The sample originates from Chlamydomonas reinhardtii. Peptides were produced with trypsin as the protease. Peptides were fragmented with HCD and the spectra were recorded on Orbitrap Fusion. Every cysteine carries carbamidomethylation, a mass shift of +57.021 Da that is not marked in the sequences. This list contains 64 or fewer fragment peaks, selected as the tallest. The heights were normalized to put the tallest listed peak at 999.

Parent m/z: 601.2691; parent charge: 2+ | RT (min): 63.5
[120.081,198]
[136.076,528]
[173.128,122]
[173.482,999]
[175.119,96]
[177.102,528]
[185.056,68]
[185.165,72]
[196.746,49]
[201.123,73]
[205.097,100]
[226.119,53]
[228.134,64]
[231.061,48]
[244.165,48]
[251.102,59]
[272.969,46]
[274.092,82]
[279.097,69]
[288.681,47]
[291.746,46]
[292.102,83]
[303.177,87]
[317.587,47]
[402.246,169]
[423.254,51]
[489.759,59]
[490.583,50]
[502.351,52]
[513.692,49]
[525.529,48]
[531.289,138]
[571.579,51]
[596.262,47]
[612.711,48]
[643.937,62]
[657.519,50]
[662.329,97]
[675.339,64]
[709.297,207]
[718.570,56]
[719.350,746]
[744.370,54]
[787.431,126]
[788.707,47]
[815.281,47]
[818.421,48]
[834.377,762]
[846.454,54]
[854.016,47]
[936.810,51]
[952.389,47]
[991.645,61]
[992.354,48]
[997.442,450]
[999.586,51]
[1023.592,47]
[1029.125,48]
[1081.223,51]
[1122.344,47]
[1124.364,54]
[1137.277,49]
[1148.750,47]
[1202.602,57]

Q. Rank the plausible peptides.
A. GFYDGMEVQR
Confidence: high
Other possibilities: none found

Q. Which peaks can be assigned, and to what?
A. 120.081 (immonium F); 136.076 (immonium Y); 175.119 (y1); 177.102 (a2); 205.097 (b2); 228.134 (int(VQ)); 251.102 (int(YD-CO)); 279.097 (int(YD)); 303.177 (y2); 402.246 (y3); 531.289 (y4); 662.329 (y5); 719.350 (y6); 834.377 (y7); 997.442 (y8)

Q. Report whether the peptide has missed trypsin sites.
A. Missed cleavages: none.